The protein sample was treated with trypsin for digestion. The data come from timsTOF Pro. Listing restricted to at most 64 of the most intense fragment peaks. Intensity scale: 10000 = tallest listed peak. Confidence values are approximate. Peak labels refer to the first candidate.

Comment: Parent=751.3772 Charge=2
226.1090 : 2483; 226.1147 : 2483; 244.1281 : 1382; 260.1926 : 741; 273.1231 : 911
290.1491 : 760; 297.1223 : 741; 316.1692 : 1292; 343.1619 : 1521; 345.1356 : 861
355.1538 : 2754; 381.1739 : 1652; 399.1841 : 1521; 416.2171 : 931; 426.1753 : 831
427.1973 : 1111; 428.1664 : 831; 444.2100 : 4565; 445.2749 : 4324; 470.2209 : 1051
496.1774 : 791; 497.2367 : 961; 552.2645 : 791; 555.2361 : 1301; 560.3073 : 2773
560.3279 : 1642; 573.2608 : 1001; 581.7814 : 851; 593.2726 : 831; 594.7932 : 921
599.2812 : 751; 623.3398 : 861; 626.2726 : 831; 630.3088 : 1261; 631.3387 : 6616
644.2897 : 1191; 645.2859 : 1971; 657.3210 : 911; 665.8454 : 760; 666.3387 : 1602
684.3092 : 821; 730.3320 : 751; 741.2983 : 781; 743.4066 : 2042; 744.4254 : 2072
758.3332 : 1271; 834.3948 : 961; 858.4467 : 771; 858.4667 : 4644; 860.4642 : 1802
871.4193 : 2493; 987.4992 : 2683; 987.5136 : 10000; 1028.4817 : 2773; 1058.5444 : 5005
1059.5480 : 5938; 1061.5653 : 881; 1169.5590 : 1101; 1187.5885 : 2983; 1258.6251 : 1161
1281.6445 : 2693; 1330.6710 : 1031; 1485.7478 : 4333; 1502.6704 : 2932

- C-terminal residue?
  Lysine [K].

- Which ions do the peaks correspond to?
  260.1926 is y2, 445.2749 is y4, 560.3073 is y5, 631.3387 is y6, 744.4254 is y7, 858.4667 is y8, 987.5136 is y9, 1058.5444 is y10, 1187.5885 is y11, 1258.6251 is y12, 244.1281 is b3, 444.2100 is b5, 644.2897 is b7, 758.3332 is b8, 871.4193 is b9, 1169.5590 is y11-H2O, 226.1147 is b3-H2O, 497.2367 is b6-H2O, 626.2726 is b7-H2O, 741.2983 is b8-NH3, 730.3320 is a8, 343.1619 is AAEA internal, 1059.5480 is y10 isotope

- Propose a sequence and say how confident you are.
  ATAAEAENLADGQLK
Chance of being right: 99%
Competing matches: none close